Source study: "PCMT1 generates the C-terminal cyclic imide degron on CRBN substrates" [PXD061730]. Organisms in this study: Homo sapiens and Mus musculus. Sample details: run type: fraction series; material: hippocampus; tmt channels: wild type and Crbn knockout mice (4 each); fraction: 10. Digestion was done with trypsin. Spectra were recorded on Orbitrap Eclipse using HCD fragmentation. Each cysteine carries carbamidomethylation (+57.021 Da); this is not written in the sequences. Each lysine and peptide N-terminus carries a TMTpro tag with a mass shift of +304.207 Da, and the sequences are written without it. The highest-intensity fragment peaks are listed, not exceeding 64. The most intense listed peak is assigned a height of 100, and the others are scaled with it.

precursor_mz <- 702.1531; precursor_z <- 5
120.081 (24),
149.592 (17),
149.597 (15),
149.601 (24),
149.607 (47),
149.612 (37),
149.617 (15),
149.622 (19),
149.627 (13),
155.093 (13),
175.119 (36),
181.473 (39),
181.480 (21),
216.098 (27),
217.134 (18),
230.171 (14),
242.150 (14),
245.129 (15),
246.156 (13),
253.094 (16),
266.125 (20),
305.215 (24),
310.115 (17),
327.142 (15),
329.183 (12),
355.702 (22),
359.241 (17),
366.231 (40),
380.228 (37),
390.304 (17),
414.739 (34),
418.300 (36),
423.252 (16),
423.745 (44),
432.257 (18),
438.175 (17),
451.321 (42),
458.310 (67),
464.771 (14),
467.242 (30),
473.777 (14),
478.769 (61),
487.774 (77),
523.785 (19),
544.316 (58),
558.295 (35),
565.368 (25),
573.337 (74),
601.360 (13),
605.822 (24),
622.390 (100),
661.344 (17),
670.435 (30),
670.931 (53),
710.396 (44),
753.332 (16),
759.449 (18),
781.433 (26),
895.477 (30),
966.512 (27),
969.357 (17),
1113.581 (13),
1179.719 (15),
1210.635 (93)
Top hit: LFGHSQLLQSDDDVGDHQPFANAHDVLAR
Match probability: 0.99
Mods: only the fixed ones | Monoisotopic mass: 3505.7299 Da | Error: -0.2 ppm | Bond coverage: 18 of 28 | Precursor neutral mass: 3505.729 Da
Interpreted peaks:
imm(F): 120.081
y1: 175.119
internal SQ: 216.098
internal PF-CO: 217.134
internal QL: 242.150
internal PF: 245.129
y2: 246.156
internal DH: 253.094
internal HQ: 266.125
tag ion: 305.215
internal GDH: 310.115
internal SQL: 329.183
y6++: 355.702
y3: 359.241
b4++: 380.228
a1: 390.304
b5-H2O++: 414.739
b1: 418.300
b5++: 423.745
internal GDHQ: 438.175
y4: 458.310
b6-H2O++: 478.769
b6++: 487.774
b7++: 544.316
b2: 565.368
y5: 573.337
y11++: 605.822
b3: 622.390
y12-NH3++: 661.344
y6: 710.396
b4: 759.449
y7: 781.433
y8: 895.477
y9: 966.512
y10: 1113.581
y11: 1210.635